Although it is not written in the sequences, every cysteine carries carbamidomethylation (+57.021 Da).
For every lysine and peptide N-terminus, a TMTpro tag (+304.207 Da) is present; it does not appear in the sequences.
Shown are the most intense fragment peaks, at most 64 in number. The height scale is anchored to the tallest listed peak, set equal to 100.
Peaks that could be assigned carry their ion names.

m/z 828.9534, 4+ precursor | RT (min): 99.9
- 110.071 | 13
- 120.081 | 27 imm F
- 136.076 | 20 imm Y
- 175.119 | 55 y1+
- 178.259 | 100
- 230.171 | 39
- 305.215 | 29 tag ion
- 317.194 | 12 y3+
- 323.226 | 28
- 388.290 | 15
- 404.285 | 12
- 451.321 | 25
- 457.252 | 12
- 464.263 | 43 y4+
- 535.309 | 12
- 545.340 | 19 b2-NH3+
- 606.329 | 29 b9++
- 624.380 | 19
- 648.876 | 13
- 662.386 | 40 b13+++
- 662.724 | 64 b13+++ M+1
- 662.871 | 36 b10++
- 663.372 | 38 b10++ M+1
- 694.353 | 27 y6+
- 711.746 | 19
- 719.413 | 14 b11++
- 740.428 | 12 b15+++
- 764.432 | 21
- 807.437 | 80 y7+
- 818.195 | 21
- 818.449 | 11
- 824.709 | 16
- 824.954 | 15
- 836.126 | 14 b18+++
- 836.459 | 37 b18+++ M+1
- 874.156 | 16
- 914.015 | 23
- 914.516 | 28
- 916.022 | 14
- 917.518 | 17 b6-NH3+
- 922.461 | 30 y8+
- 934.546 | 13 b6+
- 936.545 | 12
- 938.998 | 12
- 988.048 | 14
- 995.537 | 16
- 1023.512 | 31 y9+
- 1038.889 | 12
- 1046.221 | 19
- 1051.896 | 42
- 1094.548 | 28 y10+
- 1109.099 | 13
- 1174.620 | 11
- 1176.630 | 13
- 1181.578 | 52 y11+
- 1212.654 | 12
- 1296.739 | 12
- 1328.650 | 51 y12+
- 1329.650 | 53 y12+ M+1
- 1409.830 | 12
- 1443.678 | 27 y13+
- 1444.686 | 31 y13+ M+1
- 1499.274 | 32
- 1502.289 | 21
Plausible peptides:
* RTPFGAYGGLLKDFSATDLTEFAAR: very high, 99%
Molecular formula: C139[13C]14H236N34[15N]4O43; Monoisotopic mass: 3311.7800 Da; Matched intensity: 56%; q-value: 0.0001; Protein match: 3-ketoacyl-CoA thiolase, mitochondrial (Acaa2, Q8BWT1); Precursor neutral mass: 3311.784 Da; Order not fixed by the main ion series: R1-A6, Y7-G9, T20-E21

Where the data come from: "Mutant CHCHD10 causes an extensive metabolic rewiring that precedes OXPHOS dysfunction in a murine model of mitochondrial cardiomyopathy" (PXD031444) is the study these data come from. The analysed material came from Mus musculus. Recorded for this sample: material: heart. Protein digestion was performed with trypsin. MS instrument: Orbitrap Fusion Lumos | fragmentation: HCD.